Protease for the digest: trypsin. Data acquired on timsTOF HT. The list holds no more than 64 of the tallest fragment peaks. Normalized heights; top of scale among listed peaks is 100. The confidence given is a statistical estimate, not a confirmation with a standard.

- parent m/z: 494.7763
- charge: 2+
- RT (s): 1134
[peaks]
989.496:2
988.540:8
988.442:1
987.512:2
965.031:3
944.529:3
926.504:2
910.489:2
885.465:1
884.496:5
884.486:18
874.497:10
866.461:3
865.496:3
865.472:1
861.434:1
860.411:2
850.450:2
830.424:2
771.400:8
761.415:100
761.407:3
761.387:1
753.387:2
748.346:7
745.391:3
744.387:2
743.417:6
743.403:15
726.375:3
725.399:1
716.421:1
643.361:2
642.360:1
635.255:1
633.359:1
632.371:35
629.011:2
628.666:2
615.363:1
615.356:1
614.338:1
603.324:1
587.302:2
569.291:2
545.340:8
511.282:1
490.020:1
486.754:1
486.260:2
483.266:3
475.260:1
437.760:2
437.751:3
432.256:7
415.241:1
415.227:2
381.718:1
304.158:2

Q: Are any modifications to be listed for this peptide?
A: No, there is none to report.

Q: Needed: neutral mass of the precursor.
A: With 1.00728 as the proton mass, (m/z − 1.00728) × 2 = 987.538 Da.

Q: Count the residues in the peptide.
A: 8 residues long.

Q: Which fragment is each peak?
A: 304.158 is y2 | 415.227 is y3-NH3 | 432.256 is y3 | 437.751 is y7++ | 486.260 is parent-NH3++ | 545.340 is y4 | 632.371 is y5 | 743.403 is y6-H2O | 744.387 is y6-NH3 | 761.415 is y6 | 874.497 is y7 | 988.540 is parent

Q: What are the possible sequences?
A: NIESIKER (prob. 99%)